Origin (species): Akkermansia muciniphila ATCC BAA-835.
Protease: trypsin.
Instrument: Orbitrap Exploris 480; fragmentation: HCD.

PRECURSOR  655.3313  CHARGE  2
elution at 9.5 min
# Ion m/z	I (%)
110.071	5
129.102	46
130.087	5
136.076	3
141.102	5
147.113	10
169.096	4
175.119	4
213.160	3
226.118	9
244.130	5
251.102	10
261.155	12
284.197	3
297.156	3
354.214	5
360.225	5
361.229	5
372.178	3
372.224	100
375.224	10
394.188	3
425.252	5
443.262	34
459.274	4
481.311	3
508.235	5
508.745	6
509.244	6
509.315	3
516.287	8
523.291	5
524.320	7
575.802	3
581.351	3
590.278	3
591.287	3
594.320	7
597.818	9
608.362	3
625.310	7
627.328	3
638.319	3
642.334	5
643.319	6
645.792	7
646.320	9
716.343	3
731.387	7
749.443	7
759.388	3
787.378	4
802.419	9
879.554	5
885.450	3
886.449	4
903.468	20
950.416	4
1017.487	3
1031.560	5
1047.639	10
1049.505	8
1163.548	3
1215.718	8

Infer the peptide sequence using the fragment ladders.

The 2+ precursor at m/z 655.3313 corresponds to a neutral mass of 1308.648 Da.

In the y series, reading runs from the C-terminus and begins at water plus a proton (19.018):
y1 147.113: +128.095 = K
y2 261.155: +114.042 = N
y3 360.225: +99.070 = V
y4 523.291: +163.066 = Y
y5 594.320: +71.029 = A
y6 731.387: +137.067 = H
y7 802.419: +71.032 = A
y8 903.468: +101.049 = T
y9 1031.560: +128.092 = K
Gap between the last y ion and the whole peptide (MH+): 278.10 = maybe D + Y, or F + M, or M + M(+15.99); order not shown

b ladder from the N-terminus, baseline proton = 1.007:
b(n) 508.235: +507.228 = an unresolved gap
b(n) 716.343: +208.108 = maybe A + H; order not shown
b(n) 787.378: +71.035 = A
b(n) 1049.505: +262.127 = maybe V + Y; order not shown
b(n) 1163.548: +114.043 = N
Taking water and the last b ion from MH+ leaves 128.10 = K

The steps fix (278.10 Da)KTAHAYVNK, where a mass stands for residues that they leave open.

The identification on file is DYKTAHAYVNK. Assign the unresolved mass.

DY weighs 278.090, for the gap of 278.10.
Peptide mass: 1308.646 Da (calculated).

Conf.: confident, 99%
Peak assignments: 110.071 (Imm-H), 129.102 (y1-H2O), 130.087 (y1-NH3), 136.076 (Imm-Y), 147.113 (y1), 244.130 (y2-NH3), 251.102 (a2), 261.155 (y2), 360.225 (y3), 394.188 (b7++), 508.235 (b4), 516.287 (y9++), 523.291 (y4), 594.320 (y5), 597.818 (y10++), 646.320 (precursor-H2O++), 716.343 (b6), 731.387 (y6), 787.378 (b7), 802.419 (y7), 885.450 (y8-H2O), 886.449 (y8-NH3), 903.468 (y8), 1031.560 (y9), 1049.505 (b9), 1163.548 (b10)